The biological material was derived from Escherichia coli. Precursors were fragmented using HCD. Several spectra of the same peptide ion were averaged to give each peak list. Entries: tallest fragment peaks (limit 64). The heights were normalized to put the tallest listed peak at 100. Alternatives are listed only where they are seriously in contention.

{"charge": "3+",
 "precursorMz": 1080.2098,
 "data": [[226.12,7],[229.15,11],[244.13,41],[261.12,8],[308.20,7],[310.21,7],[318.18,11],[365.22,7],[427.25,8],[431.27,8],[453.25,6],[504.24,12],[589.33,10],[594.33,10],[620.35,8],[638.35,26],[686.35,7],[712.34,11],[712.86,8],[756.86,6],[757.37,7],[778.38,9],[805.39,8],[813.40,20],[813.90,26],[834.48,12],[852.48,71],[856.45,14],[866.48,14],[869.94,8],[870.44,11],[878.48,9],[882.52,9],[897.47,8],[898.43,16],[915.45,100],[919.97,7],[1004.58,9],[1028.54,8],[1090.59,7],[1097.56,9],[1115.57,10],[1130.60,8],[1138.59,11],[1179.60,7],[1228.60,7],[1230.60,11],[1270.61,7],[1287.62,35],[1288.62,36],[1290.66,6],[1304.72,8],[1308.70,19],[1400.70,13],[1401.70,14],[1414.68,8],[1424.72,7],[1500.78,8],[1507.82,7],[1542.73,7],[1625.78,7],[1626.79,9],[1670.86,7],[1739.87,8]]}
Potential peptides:
1) AKLEIIDN(deam)PNDAEMAIVLGDSIPNDSALNGK (prob. 45%)
2) AKLEIIDNPN(deam)DAEMAIVLGDSIPNDSALNGK (prob. 45%)
Localization is not certain.
Protein: PTS system fructose-specific EIIB'BC component (fruA, P20966)
Peak identities (top candidate):
318.18	y3
431.27	y4
589.33	y6
915.45	y9
1028.54	y10
1115.57	y11
1230.60	y12
1287.62	y13
1400.70	y14
1228.60	y24++
1424.72	b13
712.86	b13++
778.38	b14++
1626.79	b15
813.90	b15++
1739.87	b16
870.44	b16++
919.97	b17++
686.35	y7-H2O
897.47	y9-H2O
898.43	y9-NH3
1097.56	y11-H2O
1270.61	y13-NH3
805.39	b15-NH3++
1288.62	y13 isotope
1401.70	y14 isotope